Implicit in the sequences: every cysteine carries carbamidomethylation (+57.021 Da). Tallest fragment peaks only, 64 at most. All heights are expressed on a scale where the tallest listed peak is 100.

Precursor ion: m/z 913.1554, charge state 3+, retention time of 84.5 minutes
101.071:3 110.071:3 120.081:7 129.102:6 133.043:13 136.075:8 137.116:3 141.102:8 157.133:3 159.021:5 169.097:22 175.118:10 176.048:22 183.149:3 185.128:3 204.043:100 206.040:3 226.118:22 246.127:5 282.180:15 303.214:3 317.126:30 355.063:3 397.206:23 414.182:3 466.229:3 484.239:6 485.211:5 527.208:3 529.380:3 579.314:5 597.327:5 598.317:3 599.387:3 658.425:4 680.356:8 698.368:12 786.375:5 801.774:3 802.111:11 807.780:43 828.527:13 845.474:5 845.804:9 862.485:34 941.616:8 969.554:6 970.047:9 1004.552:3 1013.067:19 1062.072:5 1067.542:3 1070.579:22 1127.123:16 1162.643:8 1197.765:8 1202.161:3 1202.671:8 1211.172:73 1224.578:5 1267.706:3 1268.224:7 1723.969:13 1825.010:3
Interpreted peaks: 175.12 [y1 +R], 303.21 [y2 +K], 529.38 [y4 +II], 658.43 [y5 +E], 828.53 [y7 +GI], 941.62 [y8 +I], 1197.77 [y10 +QK], 599.39 [y10(2+)], 1723.97 [y15], 862.49 [y15(2+)], 1825.01 [y16 +T], 969.55 [y17(2+) +L], 1013.07 [y18(2+) +S], 1070.58 [y19(2+) +D], 1127.12 [y20(2+) +L], 1162.64 [y21(2+) +A], 1211.17 [y22(2+) +P], 807.78 [y22(3+)], 1267.71 [y23(2+) +I], 845.47 [y23(3+)], 204.04 [b1 +(carb)-C], 317.13 [b2 +I], 414.18 [b3 +P], 485.21 [b4 +A], 1004.55 [y18-NH3(2+)], 1062.07 [y19-NH3(2+)], 1202.16 [y22-H2O(2+)], 176.05 [a1], 141.10 [internal-PA-CO], 157.13 [internal-AL-CO], 169.10 [internal-PA], 185.13 [internal-AL], 282.18 [internal-IPA], 397.21 [internal-PALD], 484.24 [internal-PALDS], 527.21 [internal-PANED], 597.33 [internal-PALDSL], 101.07 [Imm-Q], 133.04 [Imm-C(cam)], 845.80 [y23(3+) 13C]
Peptide matches:
#1 (carb)-CIPALDSLTPANEDQKIGIEIIKR	99%
Formula: C118H201N33O39S
Monoisotopic mass: 2736.4480 Da
Mass error: -1.3 ppm
Bond coverage: 16 of 23
Protein match: 60 kDa heat shock protein, mitochondrial (HSPD1, P10809)
Position in protein: 447-470
Protein's organism: Homo sapiens

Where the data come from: The biological source of the sample is Homo sapiens. Recorded for this sample: extract: whole proteome; method: triplex SILAC (light/medium/heavy), basic reversed-phase fractionation, Q Exactive; silac mix: light lenalidomide 1 uM, medium lenalidomide 10 uM, heavy DMSO; fraction: 15. The proteins had been digested by trypsin. Spectra were acquired by HCD fragmentation.